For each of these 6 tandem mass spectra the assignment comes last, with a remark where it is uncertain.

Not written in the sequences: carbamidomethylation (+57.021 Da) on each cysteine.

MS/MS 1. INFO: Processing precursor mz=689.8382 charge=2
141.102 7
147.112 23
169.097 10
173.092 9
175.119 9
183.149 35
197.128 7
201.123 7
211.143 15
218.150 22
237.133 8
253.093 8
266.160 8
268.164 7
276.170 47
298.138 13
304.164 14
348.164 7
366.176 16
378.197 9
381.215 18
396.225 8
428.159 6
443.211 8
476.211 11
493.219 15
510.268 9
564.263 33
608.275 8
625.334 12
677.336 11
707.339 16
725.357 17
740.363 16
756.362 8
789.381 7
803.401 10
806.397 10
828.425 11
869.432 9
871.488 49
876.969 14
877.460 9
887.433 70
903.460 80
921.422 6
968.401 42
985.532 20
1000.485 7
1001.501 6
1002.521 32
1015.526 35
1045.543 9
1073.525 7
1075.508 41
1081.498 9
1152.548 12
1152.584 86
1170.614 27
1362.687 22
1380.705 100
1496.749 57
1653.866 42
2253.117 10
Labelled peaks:
y1	147.112
y5	608.275
y6	707.339
y7	806.397
y8	903.460
y10	1075.508
b2	304.164
b4	476.211
y7-NH3	789.381
y9-H2O	1000.485
a2	276.170
Call: K[Formyl]FGDPVVQSDMK
Confidence: probable
Cleavages seen: 6 of 11; Source protein: Heat shock 70 kDa protein 1A (HSPA1A, P0DMV8)

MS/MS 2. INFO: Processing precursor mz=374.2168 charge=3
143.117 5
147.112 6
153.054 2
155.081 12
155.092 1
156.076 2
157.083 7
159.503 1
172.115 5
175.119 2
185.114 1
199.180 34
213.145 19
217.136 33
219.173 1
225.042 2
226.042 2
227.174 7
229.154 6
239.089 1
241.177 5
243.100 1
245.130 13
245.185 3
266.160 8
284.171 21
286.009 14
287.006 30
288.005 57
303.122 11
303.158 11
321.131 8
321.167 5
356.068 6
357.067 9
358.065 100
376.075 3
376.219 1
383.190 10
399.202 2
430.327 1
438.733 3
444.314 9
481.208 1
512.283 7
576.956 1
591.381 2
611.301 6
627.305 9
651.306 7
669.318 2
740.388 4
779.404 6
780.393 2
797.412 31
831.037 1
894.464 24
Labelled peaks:
y1	147.112
y2	284.171
y3	399.202
y4	512.283
y5	627.305
y6	740.388
y7	797.412
y8	894.464
b2	227.174
y2-H2O	266.160
y7-H2O	779.404
y7-NH3	780.393
y8-H2O^2	438.733
a2	199.180
int. PGLD	383.190
int. PGLDLN[Deamidated]	611.301
Call: LLPGLDLN[Deamidated]HK
Confidence: confident
Cleavages seen: 8 of 9; Source protein: Neprilysin (MME, P08473)

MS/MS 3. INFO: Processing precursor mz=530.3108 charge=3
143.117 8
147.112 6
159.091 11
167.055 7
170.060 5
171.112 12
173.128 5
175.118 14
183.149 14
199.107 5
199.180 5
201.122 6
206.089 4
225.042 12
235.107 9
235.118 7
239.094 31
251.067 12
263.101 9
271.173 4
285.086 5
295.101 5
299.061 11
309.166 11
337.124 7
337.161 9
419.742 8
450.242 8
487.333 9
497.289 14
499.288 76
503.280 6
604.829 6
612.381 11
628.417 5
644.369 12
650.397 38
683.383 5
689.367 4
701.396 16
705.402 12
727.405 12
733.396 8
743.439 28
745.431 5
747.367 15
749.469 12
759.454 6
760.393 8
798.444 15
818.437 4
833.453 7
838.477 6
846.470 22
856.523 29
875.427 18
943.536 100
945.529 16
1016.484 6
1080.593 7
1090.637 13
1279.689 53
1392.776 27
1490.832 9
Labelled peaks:
y1	175.118
y5	644.369
y6	743.439
y7	856.523
y8^2	497.289
y9	1090.637
y13^2	759.454
b3	271.173
b5	499.288
b7	733.396
b8	846.470
a7	705.402
Call: AGK[Methyl]LDPHLVLDQLR
Confidence: likely
Close rivals: AGKLD[Methyl]PHLVLDQLR (unlikely)

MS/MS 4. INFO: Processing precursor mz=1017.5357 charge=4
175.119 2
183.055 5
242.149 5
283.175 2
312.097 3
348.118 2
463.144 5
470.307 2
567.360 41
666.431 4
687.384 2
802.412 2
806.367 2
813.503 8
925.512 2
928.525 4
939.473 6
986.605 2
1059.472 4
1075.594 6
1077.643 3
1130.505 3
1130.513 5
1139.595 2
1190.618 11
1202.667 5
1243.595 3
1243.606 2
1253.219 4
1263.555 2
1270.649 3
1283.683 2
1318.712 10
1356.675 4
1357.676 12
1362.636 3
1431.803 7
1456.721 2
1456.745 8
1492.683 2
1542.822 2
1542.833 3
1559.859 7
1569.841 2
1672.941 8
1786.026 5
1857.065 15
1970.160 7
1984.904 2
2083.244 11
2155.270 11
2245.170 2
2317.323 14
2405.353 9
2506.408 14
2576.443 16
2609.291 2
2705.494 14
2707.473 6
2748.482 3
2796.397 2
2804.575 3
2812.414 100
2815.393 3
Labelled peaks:
y1	175.119
y4	470.307
y5	567.360
y6	666.431
y7	813.503
y8	928.525
y9	1075.594
y10	1190.618
y11	1318.712
y12	1431.803
y13	1559.859
y14	1672.941
y15	1786.026
y16	1857.065
y17	1970.160
y18	2083.244
y19^2	1077.643
y20	2317.323
y21^2	1202.667
y22^2	1253.219
y23	2576.443
y24	2705.494
y25	2804.575
y34^3	1283.683
b2	348.118
b3	463.144
b10	1263.555
b11	1362.636
b17	1984.904
y13-NH3	1542.833
int. QL	242.149
int. PGK	283.175
int. PGKQLY	687.384
Call: W[Dioxidation]EDPGKQLYNVEATSYALLALLQLKDFDFVPPVVR
Confidence: probable
Cleavages seen: 26 of 34; Source protein: Complement C3 (C3, P01024)

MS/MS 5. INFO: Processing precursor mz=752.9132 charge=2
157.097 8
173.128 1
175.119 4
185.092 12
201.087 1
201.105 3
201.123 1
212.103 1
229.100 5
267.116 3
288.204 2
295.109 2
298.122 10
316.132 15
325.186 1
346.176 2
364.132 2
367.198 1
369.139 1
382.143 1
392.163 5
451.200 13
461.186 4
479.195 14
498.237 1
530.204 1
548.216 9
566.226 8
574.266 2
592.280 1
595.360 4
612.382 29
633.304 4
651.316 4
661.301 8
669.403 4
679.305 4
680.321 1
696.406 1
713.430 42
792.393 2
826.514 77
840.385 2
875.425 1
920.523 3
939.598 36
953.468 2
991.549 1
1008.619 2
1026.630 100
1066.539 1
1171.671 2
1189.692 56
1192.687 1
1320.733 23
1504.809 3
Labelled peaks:
y1	175.119
y2	288.204
y5	612.382
y6	713.430
y7	826.514
y8	939.598
y9	1026.630
y10	1189.692
y11	1320.733
b2	185.092
b3	316.132
b4	479.195
b5	566.226
b6	679.305
b7	792.393
y6-NH3	696.406
y9-H2O	1008.619
y10-H2O	1171.671
b3-H2O	298.122
b4-H2O	461.186
b5-H2O	548.216
b6-H2O	661.301
b8-H2O	875.425
a2	157.097
a4	451.200
a6	651.316
p	1504.809
int. SI-CO	173.128
int. PM-CO	201.105
int. SI	201.123
int. PN	212.103
int. PM	229.100
int. MY-CO	267.116
int. MY	295.109
int. PNI	325.186
int. MYS-H2O	364.132
int. MYS	382.143
int. PMY	392.163
int. PMYSI	592.280
Call: SPMYSIITPNILR
Confidence: confident
Cleavages seen: 9 of 12; Source protein: Complement C3 (C3, P01024); Peptide ends: one end was not made by the enzyme

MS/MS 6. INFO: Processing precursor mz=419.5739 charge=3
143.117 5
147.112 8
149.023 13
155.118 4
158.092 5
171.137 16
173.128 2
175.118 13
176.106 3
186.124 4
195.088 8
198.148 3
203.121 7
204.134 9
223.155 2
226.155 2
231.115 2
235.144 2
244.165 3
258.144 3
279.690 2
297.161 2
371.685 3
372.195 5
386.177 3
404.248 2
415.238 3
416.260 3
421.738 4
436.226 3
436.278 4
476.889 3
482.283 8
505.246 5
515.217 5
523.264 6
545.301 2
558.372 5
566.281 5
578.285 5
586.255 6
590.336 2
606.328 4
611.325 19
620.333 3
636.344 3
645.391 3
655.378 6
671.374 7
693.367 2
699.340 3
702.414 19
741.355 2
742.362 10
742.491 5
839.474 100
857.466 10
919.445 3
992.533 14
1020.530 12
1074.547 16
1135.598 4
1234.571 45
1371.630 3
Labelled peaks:
y1	175.118
y3	416.260
y4	558.372
y4^2	279.690
y6	742.491
b3	386.177
b4	515.217
b5	586.255
b6	699.340
y1-NH3	158.092
Call: NRDEAIK[Methyl]QLR
Confidence: possible

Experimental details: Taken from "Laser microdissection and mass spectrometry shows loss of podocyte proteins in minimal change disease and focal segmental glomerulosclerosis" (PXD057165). The sample was prepared from Homo sapiens. Digestion of the proteins employed trypsin. Spectrometer: Q Exactive.